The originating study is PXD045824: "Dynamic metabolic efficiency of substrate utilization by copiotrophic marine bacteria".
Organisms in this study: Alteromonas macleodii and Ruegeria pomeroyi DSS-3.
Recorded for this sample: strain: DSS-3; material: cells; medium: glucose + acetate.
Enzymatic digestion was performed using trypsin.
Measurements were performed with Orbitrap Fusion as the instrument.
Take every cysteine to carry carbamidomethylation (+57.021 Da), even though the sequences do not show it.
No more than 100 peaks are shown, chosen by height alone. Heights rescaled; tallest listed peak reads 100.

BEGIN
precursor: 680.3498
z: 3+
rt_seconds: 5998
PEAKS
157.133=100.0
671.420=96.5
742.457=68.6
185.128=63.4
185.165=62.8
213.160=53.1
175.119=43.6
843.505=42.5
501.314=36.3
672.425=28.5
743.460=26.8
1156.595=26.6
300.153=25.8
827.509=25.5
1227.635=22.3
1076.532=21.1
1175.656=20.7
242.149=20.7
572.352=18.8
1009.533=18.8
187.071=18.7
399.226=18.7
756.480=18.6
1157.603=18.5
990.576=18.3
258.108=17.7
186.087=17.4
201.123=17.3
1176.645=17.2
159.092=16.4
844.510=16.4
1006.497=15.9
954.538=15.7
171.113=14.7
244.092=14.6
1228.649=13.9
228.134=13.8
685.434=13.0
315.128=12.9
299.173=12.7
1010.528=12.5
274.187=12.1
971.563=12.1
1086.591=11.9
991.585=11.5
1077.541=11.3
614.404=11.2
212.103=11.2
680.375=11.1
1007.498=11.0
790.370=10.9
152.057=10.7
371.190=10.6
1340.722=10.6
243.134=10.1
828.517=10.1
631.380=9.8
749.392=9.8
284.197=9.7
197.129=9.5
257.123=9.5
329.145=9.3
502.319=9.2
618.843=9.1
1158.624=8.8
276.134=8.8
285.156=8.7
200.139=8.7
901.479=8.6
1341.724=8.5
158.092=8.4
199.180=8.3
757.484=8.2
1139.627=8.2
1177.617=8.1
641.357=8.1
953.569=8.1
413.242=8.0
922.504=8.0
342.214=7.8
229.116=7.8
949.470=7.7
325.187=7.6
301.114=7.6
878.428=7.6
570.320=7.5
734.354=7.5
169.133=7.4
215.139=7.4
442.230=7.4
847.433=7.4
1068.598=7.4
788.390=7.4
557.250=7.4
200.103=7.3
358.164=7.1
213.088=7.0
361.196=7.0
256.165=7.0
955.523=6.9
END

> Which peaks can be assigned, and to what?
631.380 -> y6 | 922.504 -> y8 +YQ | 1009.533 -> y9 +S | 1156.595 -> y10 +F | 1227.635 -> y11 +A | 1340.722 -> y12 +L | 185.128 -> b2 +AL | 256.165 -> b3 +A | 371.190 -> b4 +D | 442.230 -> b5 +A | 157.133 -> a2 | 1010.528 -> y9 isotope | 1157.603 -> y10 isotope | 1228.649 -> y11 isotope | 1341.724 -> y12 isotope

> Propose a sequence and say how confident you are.
ALADAGAELAFSYQGDALKK (prob. 0.99)
Probably co-isolated: VLADLEGANADQTAGINIVR/3 at m/z 680.69, with 175.119 -> y1 | 213.160 -> b2 | 274.187 -> y2 | 284.197 -> b3 | 399.226 -> b4 | 501.314 -> y4 | 671.420 -> y6 | 742.457 -> y7 | 843.505 -> y8 | 971.563 -> y9 | 1086.591 -> y10